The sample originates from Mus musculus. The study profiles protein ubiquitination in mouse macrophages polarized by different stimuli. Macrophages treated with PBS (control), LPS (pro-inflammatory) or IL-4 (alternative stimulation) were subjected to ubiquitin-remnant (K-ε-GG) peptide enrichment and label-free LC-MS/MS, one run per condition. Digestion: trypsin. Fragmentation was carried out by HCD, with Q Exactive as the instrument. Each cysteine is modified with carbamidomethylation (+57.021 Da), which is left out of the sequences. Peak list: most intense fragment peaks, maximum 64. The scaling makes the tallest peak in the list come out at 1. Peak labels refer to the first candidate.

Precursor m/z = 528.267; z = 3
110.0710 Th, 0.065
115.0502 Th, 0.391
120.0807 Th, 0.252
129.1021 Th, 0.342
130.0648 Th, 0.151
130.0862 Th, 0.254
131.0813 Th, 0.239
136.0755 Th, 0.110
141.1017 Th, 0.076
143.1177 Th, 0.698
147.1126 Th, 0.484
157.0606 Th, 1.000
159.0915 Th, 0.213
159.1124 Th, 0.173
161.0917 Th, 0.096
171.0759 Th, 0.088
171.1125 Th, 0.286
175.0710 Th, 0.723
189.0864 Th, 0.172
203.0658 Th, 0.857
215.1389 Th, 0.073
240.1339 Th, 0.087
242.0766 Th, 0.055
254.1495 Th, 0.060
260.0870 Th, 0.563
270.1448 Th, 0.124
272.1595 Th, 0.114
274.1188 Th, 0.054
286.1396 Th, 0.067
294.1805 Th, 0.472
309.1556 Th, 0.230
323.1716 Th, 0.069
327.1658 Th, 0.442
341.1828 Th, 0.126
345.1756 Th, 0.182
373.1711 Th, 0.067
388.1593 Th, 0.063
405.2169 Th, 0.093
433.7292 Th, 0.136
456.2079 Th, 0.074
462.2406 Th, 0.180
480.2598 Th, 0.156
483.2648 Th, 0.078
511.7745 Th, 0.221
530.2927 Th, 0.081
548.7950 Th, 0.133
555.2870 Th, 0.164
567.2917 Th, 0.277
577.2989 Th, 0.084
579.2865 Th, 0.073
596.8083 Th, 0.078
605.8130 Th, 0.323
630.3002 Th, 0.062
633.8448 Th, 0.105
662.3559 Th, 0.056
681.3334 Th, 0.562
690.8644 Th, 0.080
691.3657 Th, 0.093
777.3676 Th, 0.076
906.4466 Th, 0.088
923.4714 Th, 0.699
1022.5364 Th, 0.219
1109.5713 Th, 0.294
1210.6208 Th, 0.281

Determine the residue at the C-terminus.
It is lysine (K).

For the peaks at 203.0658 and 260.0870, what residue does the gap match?
Between the peaks lies a gap of 57.0212, matching glycine (G), for which the residue mass is 57.0215.

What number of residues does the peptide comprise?
Residues: 13.

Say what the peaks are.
{"203.07": "b2+", "175.07": "a2+", "923.47": "y6+", "143.12": "GI-CO internal", "260.09": "b3+", "681.33": "y5+", "147.11": "y1+", "294.18": "y2+", "129.10": "y1-H2O+", "605.81": "y9++", "1109.57": "y8+", "171.11": "GI internal", "1210.62": "y9+", "567.29": "y4+", "130.09": "y1-NH3+", "120.08": "immonium F", "511.77": "y7++", "1022.54": "y7+", "159.09": "immonium W", "345.18": "a4+", "462.24": "y6++", "189.09": "TS internal", "555.29": "y8++", "480.26": "y3+", "272.16": "GIT internal", "161.09": "TS-CO internal", "691.37": "y11++ isotope", "906.45": "y6-NH3+", "171.08": "TS-H2O internal", "530.29": "TSVK[GG] internal", "690.86": "y11++", "596.81": "y9-H2O++", "456.21": "b5-H2O+", "215.14": "IT internal", "373.17": "b4+", "286.14": "DGI internal", "388.16": "NSW internal", "630.30": "K[GG]NSW internal", "254.15": "GIT-H2O internal", "662.36": "y10++", "242.08": "b3-H2O+", "274.12": "SW internal"}

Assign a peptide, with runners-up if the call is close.
  SDGITSVK[GG]NSWFK 0.99

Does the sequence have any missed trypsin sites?
There are none.